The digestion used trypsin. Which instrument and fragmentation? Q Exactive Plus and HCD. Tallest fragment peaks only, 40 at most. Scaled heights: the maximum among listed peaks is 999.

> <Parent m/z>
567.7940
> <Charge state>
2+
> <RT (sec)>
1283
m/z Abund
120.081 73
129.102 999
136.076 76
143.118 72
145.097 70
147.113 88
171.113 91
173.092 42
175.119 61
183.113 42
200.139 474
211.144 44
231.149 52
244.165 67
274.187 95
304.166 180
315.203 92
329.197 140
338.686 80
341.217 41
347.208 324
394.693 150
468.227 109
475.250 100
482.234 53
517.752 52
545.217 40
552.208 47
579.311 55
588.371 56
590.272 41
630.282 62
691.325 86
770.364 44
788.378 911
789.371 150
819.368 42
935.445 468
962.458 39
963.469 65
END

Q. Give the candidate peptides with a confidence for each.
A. AKFPTDGSSPK (0.99)

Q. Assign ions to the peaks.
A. 147.113: y1; 244.165: y2; 475.250: y5; 590.272: y6; 691.325: y7; 788.378: y8; 394.693: y8 2+; 935.445: y9; 468.227: y9 2+; 200.139: b2; 347.208: b3; 129.102: y1-H2O; 770.364: y8-H2O; 183.113: b2-NH3; 329.197: b3-H2O; 545.217: internal PTDGSS; 120.081: imm F

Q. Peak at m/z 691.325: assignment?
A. m/z 691.325: y7, the last 7 residues (TDGSSPK), charge 1+.

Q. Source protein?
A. Fructose-1,6-bisphosphatase, cytosolic (AXG93_4491s1030, A0A176WS00), residues 233 to 243.

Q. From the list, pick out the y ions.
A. y1, y2, y5, y6, y7, y8 and y9.

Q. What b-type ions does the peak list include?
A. b2 and b3.